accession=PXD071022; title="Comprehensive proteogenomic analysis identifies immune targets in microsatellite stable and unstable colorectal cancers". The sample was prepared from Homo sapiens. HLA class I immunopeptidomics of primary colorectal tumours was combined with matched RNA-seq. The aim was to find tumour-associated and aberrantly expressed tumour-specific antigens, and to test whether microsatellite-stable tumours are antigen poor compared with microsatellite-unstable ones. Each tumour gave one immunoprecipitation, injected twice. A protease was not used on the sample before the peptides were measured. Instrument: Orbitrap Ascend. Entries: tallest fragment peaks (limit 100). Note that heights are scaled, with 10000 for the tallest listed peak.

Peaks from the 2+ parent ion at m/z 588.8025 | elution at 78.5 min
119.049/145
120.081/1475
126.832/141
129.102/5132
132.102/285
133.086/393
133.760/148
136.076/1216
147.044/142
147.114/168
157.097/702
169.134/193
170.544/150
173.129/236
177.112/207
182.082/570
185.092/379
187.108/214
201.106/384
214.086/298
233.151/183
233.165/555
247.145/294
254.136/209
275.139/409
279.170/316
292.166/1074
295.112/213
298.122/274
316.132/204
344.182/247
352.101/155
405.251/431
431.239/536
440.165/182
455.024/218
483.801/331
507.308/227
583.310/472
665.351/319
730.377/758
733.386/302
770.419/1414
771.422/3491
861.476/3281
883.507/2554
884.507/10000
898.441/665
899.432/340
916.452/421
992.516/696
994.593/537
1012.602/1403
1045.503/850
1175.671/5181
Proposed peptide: SPMPVKEEFL (99%)
Mods: none
Elemental formula: C54H85N11O16S
Precursor error: +0.7 ppm
Explained intensity: 19%
Backbone bonds with an ion: 5 of 9
Protein match: Homeobox protein CDX-1 (CDX1, P47902)
Residues: 255-264
Species: Homo sapiens
Residues the ladder does not order: S1-P2, P4-V5, K6-E8
Interpreted peaks: 132.102 is y1 +L | 279.170 is y2 +F | 665.351 is y5 +KEE | 861.476 is y7 +PV | 431.239 is y7^2 | 992.516 is y8 +M | 185.092 is b2 +SP | 316.132 is b3 +M | 898.441 is b8 | 1045.503 is b9 +F | 298.122 is b3-H2O | 157.097 is a2 | 120.081 is imm F